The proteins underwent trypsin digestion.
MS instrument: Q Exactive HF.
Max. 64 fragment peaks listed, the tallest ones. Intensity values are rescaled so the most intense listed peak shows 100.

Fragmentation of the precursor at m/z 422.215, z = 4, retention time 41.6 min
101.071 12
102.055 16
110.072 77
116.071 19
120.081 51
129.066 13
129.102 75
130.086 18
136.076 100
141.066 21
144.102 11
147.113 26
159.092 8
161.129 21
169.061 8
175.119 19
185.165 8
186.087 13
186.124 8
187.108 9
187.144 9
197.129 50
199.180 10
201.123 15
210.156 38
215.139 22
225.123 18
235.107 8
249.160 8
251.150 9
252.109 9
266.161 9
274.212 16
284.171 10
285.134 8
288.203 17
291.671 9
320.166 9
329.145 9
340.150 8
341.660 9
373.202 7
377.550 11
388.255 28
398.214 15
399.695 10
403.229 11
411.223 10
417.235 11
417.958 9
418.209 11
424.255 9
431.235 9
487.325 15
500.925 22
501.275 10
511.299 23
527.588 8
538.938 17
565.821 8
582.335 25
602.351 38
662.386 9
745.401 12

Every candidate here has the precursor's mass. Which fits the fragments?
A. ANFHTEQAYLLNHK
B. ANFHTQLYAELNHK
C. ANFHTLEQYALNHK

Option C.

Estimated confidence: very strong, 99%
Fragment matches: 136.076 is imm. Y, 110.072 is imm. H, 129.102 is y1-H2O, 120.081 is imm. F, 147.113 is y1, 582.335 is y5, 511.299 is y4, 500.925 is y12^3, 130.086 is y1-NH3, 538.938 is y13^3, 102.055 is imm. E, 398.214 is y3, 186.087 is b2, 745.401 is y6, 101.071 is imm. Q, 418.209 is prec-NH3^4 isotope, 284.171 is y2, 266.161 is y2-H2O, 417.958 is prec-NH3^4, 291.671 is y5^2, 169.061 is b2-NH3, 373.202 is y6^2